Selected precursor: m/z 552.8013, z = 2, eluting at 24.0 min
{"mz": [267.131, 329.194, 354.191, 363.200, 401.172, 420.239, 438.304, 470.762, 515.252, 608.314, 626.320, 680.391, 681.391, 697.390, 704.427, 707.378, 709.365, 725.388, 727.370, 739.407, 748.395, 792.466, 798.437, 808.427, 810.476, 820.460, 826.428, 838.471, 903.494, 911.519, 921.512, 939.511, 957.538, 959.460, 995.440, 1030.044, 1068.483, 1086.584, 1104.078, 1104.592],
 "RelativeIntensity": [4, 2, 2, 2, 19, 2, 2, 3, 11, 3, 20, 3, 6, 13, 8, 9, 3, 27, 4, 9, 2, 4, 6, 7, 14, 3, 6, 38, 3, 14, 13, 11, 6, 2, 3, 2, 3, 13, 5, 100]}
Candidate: ERDPKVLTF
Reliability: 0.99
Formula: C50H81N13O15; Monoisotopic mass: 1103.5975 Da; Mass error: -8.6 ppm; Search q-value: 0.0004; Source protein: Astrotactin-1 (ASTN1, O14525)
Fragment matches:
1104.592	precursor
838.471	b7
725.388	b6
626.320	b5
401.172	b3
810.476	a7
911.519	a8
697.390	a6
921.512	b8-H2O
939.511	b8
707.378	b6-H2O
704.427	y6
957.538	y8-H2O
267.131	y2
820.460	b7-H2O
608.314	b5-H2O
438.304	internal PKVL
354.191	b6-H2O++
363.200	b6++

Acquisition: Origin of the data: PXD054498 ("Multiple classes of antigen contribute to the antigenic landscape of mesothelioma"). Species of origin: Homo sapiens. Conditions of this sample: material: pleural effusion cells; clinical group: epithelioid malignant pleural mesothelioma; extract: HLA class I peptides (W6/32 immunoprecipitation). Undigested sample; no protease applied. Instrument for these spectra: Bruker Daltonics timsTOF series.